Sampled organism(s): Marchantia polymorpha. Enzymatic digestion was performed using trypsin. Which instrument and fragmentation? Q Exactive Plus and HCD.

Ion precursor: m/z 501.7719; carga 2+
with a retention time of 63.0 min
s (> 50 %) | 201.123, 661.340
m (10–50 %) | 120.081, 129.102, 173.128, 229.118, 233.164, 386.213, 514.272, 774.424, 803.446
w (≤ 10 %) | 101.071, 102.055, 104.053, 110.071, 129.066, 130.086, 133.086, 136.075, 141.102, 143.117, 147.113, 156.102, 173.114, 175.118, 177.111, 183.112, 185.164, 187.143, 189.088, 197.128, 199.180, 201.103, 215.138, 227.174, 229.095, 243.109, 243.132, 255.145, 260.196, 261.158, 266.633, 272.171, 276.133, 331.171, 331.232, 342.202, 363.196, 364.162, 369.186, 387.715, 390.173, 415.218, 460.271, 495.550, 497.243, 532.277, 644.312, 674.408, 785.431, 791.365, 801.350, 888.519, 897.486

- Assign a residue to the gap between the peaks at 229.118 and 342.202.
  A residue mass of 113.084, that of leucine or isoleucine (L/I), matches the observed gap of 113.084.

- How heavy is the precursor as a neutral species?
  The m/z less the proton mass (1.00728), all multiplied by 2, is 1001.529 Da.

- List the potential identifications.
  * DLIFQNPR (0.99)

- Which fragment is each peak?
  661.340 is y5, 201.123 is a2, 229.118 is b2, 774.424 is y6, 514.272 is y4, 120.081 is imm F, 386.213 is y3, 233.164 is internal IF-CO, 272.171 is y2, 342.202 is b3, 175.118 is y1, 255.145 is y2-NH3, 199.180 is internal LI-CO, 101.071 is imm Q, 369.186 is y3-NH3, 644.312 is y5-NH3, 497.243 is y4-NH3, 261.158 is internal IF, 276.133 is internal FQ, 387.715 is y6++, 390.173 is internal FQN, 243.109 is internal QN, 331.171 is y5++, 227.174 is internal LI

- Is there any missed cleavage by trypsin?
  No missed cleavages.